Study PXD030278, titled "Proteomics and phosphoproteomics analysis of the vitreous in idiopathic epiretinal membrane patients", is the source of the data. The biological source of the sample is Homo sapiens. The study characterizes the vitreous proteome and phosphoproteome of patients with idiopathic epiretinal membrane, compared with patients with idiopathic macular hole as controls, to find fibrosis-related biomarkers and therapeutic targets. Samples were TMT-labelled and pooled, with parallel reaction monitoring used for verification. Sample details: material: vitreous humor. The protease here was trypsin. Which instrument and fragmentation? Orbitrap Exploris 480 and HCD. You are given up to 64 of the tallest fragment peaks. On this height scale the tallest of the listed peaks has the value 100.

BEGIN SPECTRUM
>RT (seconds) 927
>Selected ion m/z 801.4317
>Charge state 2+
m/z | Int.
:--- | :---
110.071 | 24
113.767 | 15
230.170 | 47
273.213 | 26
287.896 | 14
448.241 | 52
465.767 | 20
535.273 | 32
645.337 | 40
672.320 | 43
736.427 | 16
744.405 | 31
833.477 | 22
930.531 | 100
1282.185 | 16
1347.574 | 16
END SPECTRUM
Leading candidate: (tmt)-W(diox)SHPPSC(cam)IK(tmt)
Estimated confidence: fairly high
Modifications: a TMT 6/10/11-plex tag on the N-terminus, dioxidation on W1, carbamidomethylation on C7 and a TMT 6/10/11-plex tag on K9
Formula: C66[13C]8H114N16[15N]2O19S
Calculated monoisotopic mass: 1600.8437 Da
Precursor error: +3.2 ppm
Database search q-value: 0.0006
Measured neutral mass: 1600.849 Da
Order taken from the database: S6-K9
Matched peaks: y6 = 930.531, b1 = 448.241, tag ion = 230.170, b2 = 535.273, immonium H = 110.071, y5 = 833.477, y6(2+) = 465.767, y4 = 736.427